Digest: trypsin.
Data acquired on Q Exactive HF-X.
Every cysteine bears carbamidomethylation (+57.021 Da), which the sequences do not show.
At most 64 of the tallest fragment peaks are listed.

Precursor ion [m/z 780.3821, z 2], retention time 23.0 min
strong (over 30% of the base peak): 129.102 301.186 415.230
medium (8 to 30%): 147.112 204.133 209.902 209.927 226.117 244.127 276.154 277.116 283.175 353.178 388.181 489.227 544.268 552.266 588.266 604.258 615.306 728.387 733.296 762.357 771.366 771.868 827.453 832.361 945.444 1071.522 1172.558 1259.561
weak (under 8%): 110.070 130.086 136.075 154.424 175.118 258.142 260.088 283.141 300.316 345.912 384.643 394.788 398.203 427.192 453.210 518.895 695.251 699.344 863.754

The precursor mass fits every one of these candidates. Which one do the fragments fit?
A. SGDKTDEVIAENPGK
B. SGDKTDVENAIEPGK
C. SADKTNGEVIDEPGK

A, which is SGDKTDEVIAENPGK.

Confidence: 99%
Interpreted peaks: 129.102: y1-H2O; 130.086: y1-NH3; 147.112: y1; 204.133: y2; 244.127: int. DK; 260.088: b3; 283.175: y3-H2O; 301.186: y3; 388.181: b4; 398.203: y4-NH3; 415.230: y4; 489.227: b5; 544.268: y5; 604.258: b6; 615.306: y6; 699.344: y13-H2O²⁺; 728.387: y7; 733.296: b7; 771.366: parent-H2O²⁺; 771.868: parent-NH3²⁺; 827.453: y8; 832.361: b8; 945.444: b9; 1071.522: y10; 1172.558: y11; 1259.561: b12